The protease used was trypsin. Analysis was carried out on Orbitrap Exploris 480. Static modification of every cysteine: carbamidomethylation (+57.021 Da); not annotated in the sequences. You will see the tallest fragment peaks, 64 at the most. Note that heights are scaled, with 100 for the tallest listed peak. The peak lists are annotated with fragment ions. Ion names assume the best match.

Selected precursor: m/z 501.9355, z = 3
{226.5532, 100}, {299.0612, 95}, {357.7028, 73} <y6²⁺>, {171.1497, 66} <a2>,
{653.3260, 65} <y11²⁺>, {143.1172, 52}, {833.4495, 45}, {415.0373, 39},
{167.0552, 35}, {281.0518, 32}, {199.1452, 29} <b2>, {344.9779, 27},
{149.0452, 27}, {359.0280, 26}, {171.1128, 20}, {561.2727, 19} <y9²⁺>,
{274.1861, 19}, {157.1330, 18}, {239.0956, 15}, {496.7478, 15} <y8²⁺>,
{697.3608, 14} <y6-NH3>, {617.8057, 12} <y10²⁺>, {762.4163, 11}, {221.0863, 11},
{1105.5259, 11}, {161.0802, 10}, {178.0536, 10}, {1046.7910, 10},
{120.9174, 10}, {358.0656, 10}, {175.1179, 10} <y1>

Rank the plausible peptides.
VVAIEYDPNRTAR
Confidence: near certain

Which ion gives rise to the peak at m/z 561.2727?
m/z 561.2727 is labelled y9²⁺, which refers to the last 9 residues (EYDPNRTAR), charge 2+.

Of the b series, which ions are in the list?
b2.